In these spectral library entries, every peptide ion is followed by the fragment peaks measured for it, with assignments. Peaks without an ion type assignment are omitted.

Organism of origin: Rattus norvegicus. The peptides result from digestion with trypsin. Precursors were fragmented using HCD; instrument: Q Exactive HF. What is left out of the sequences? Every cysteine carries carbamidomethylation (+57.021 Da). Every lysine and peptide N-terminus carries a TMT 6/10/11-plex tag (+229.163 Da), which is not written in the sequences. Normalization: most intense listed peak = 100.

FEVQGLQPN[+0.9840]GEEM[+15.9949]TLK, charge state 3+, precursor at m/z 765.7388
101.072=28 immonium Q
102.056=7 immonium E
120.081=9 immonium F
143.118=10 internal-GL-CO
171.113=11 internal-GL
187.073=6 internal-GE
213.087=13 internal-PN[+0.9840]
230.170=29 intact tag
270.109=10 internal-PN[+0.9840]G
376.276=74 y1
399.151=18 internal-PN[+0.9840]GE
489.361=38 y2
506.282=25 b2
528.197=12 internal-PN[+0.9840]GEE
590.409=40 y3
600.820=27 y9-CH4SO++
605.351=38 b3
623.814=10 y9-H2O++
632.819=71 y9++
673.445=14 y4-CH4SO
687.842=6 y10-H2O++
737.448=15 y4
790.431=100 b5
802.486=14 y5-CH4SO
866.486=12 y5
875.519=19 a6
903.515=60 b6
988.556=8 y7-CH4SO
1003.576=15 a7
1031.575=82 b7
1052.558=9 y7
1103.585=6 y8-CH4SO
1167.575=6 y8
1200.632=33 y9-CH4SO
1246.629=6 y9-H2O
1264.633=31 y9
Confidence in the match: 98%